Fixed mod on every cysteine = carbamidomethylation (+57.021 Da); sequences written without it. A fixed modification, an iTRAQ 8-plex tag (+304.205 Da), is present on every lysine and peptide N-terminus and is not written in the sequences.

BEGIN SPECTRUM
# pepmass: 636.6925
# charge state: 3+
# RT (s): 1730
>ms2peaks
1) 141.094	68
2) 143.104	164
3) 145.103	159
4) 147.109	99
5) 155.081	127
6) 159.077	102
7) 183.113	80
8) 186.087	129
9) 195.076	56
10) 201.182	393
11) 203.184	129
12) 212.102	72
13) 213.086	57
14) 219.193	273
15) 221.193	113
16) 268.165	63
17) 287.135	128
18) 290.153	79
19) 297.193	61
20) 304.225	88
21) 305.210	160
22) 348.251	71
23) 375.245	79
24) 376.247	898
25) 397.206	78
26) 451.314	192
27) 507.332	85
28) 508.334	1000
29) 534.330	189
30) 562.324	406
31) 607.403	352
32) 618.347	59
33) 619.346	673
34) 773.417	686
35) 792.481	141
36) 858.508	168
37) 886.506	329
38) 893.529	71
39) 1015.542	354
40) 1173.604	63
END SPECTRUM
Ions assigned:
155.081 → internal-GP
159.077 → internal-TG
186.087 → internal-GQ
212.102 → internal-GPG
268.165 → internal-PGL
287.135 → internal-TGQ
305.210 → tag ion
348.251 → a1
376.247 → b1
397.206 → internal-PGLE
451.314 → y1
508.334 → y2
534.330 → a2
562.324 → b2
607.403 → y3
619.346 → b3
773.417 → b5
792.481 → y5
858.508 → a6
886.506 → b6
893.529 → y6
1015.542 → b7
1173.604 → b9
Putative peptide: AWGPGLETGQVGK
Probability correct: 99%
Error: -8.9 ppm

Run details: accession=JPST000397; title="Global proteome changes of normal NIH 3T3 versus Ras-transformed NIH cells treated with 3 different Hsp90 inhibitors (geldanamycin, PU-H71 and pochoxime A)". The sample comes from Mus musculus. Conditions of this sample: material: cultured fibroblast cells; time: 24 h treatment; medium: DMEM with 10% fetal bovine serum; mixed in run: normal NIH-3T3 and Ras-transformed NIH-3T3 cells treated with vehicle (DMSO), geldanamycin, PU-H71 or pochoxime A. Proteolytic enzyme: trypsin. For these measurements the instrument was TripleTOF 5600.